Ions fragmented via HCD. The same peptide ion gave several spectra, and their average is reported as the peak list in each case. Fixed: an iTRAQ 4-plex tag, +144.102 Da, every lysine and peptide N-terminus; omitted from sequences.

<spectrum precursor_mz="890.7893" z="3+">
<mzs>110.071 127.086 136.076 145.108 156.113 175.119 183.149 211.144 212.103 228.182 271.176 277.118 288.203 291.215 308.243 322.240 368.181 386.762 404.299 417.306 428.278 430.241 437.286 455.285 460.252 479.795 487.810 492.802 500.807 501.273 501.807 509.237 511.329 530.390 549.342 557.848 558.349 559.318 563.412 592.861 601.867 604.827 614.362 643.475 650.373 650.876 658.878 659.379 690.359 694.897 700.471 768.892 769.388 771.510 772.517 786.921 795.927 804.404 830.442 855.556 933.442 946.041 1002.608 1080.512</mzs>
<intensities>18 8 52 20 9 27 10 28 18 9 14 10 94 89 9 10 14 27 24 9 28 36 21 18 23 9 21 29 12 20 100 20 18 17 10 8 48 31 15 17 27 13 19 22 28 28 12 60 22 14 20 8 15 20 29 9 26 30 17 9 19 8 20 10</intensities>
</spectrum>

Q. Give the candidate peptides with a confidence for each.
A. KIIETELSDASDFENMVGDLR
Probability correct: 0.99

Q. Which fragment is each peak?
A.
m/z 501.807: b6++
m/z 288.203: y2+
m/z 659.379: b9++
m/z 558.349: b7++
m/z 559.318: y5+
m/z 804.404: y7+
m/z 772.517: b4+
m/z 492.802: b6-H2O++
m/z 650.876: b9-H2O++ M+1
m/z 428.278: b5-H2O++
m/z 650.373: b9-H2O++
m/z 175.119: y1+
m/z 386.762: b4++
m/z 601.867: b8++
m/z 795.927: b12++
m/z 460.252: y4+
m/z 643.475: b3+
m/z 690.359: y6+
m/z 437.286: b5++
m/z 1002.608: b6+
m/z 145.108: whole tag
m/z 933.442: y8+
m/z 592.861: b8-H2O++
m/z 530.390: b2+
m/z 694.897: b10++
m/z 271.176: y2-NH3+
m/z 277.118: internal FE
m/z 322.240: b3++
m/z 1080.512: y9+
m/z 549.342: b7-H2O++
m/z 855.556: b5-H2O+
m/z 786.921: b12-H2O++
m/z 417.306: b1+

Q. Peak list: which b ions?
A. b1, b2, b3, b4, b5, b6, b7, b8, b9, b10 and b12.